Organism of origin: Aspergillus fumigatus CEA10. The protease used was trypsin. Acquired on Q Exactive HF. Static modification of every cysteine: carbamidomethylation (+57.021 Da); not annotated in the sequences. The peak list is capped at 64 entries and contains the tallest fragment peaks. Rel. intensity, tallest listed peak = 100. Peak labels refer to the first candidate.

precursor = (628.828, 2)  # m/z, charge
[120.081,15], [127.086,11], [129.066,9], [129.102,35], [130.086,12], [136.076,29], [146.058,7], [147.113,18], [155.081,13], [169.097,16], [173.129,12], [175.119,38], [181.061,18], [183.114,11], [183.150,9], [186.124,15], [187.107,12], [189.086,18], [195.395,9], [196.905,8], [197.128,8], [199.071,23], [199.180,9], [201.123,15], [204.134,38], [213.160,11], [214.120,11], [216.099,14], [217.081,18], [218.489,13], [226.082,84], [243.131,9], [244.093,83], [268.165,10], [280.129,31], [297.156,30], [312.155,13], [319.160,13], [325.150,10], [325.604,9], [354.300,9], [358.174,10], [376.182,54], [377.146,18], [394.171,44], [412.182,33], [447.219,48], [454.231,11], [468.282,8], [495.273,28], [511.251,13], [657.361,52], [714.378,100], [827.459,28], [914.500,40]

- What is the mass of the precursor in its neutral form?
  Taking the proton mass 1.00728 off the m/z and then multiplying by 2 gives 1255.641 Da.

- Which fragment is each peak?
  147.113 y1 | 204.134 y2 | 319.160 y3 | 376.182 y4 | 447.219 y5 | 657.361 y7 | 714.378 y8 | 827.459 y9 | 914.500 y10 | 244.093 b2 | 129.102 y1-H2O | 130.086 y1-NH3 | 186.124 y2-H2O | 187.107 y2-NH3 | 358.174 y4-H2O | 226.082 b2-H2O | 325.150 b3-H2O | 412.182 b4-H2O | 216.099 a2 | 127.086 int. GP-CO | 129.066 int. AG | 155.081 int. GP | 173.129 int. SL-CO | 183.114 int. SL-H2O | 201.123 int. SL | 214.120 int. NV | 268.165 int. LGP | 454.231 int. PLAGD | 511.251 int. PLAGDG

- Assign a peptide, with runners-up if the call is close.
  #1 ENVSLGPLAGDGK | near certain, 99%